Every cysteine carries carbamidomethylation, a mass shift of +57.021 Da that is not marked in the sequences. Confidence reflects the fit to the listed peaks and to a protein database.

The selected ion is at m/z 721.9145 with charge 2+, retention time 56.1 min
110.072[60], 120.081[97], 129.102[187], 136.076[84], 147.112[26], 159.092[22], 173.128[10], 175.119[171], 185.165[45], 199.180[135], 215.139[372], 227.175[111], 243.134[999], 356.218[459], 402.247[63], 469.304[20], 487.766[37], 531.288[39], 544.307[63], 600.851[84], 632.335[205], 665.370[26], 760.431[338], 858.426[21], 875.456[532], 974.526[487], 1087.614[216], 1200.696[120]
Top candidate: IELLVDKTENLR (confidence 99%)
Calculated monoisotopic mass: 1441.8140 Da | Precursor mass error: +0.3 ppm | Share of listed intensity explained: 89% | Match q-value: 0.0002 | Measured neutral mass: 1441.814 Da | Order taken from the database: N10-L11
Fragment annotation:
110.072[60] "unknown", 120.081[97] "unknown", 129.102[187] "unknown", 136.076[84] "unknown", 147.112[26] "unknown", 159.092[22] "unknown", 173.128[10] "unknown", 175.119[171] "y1+", 185.165[45] "unknown", 199.180[135] "int(LL-CO)", 215.139[372] "a2+", 227.175[111] "int(LL)", 243.134[999] "b2+", 356.218[459] "b3+", 402.247[63] "y3+", 469.304[20] "b4+", 487.766[37] "y8++", 531.288[39] "y4+", 544.307[63] "y9++", 600.851[84] "y10++", 632.335[205] "y5+", 665.370[26] "y11++", 760.431[338] "y6+", 858.426[21] "y7-NH3+", 875.456[532] "y7+", 974.526[487] "y8+", 1087.614[216] "y9+", 1200.696[120] "y10+"

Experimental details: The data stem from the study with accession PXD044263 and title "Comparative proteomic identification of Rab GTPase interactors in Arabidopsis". Organism(s): Arabidopsis thaliana. Proteins were digested with trypsin. Instrument for these spectra: Q Exactive.